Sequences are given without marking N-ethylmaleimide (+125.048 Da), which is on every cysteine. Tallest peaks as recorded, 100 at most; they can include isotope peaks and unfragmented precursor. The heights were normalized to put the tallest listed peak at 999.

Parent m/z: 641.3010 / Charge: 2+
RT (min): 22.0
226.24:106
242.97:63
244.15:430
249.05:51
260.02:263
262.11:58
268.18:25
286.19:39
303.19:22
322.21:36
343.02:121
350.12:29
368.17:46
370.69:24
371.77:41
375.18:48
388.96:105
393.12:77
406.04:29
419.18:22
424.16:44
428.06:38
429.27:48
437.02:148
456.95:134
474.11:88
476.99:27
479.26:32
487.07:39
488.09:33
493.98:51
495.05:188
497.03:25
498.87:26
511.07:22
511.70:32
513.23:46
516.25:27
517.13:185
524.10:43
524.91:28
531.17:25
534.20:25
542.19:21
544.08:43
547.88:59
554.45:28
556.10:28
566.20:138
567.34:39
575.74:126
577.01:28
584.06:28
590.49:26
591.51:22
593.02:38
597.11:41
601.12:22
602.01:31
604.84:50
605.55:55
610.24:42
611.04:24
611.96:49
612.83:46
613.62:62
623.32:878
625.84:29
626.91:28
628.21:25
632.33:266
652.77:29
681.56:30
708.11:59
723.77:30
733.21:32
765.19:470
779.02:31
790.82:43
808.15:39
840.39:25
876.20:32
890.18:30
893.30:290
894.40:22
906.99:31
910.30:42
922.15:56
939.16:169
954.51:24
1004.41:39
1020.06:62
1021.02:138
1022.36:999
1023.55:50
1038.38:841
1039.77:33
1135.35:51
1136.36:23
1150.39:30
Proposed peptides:
* MQEQGAYMVPK 0.99
Mods: none
Chemical formula: C55H88N14O17S2
Calculated mass: 1280.5893 Da
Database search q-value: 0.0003
Residues the ladder does not order: G5-Y7
Identified fragments:
  244.15 y2
  343.02 y3
  474.11 y4
  765.19 y7
  893.30 y8
  1022.36 y9
  1150.39 y10
  575.74 y10++
  260.02 b2
  388.96 b3
  517.13 b4
  808.15 b7
  939.16 b8
  1038.38 b9
  1135.35 b10
  1004.41 y9-H2O
  242.97 b2-NH3
  556.10 b5-H2O
  632.33 precursor-H2O++
  894.40 y8 isotope
  1023.55 y9 isotope
  1136.36 b10 isotope

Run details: enzyme=trypsin. Acquisition details: instrument Orbitrap Fusion Lumos, fragmentation CID. Fragments were measured at unit resolution, so match them within 0.5 m/z.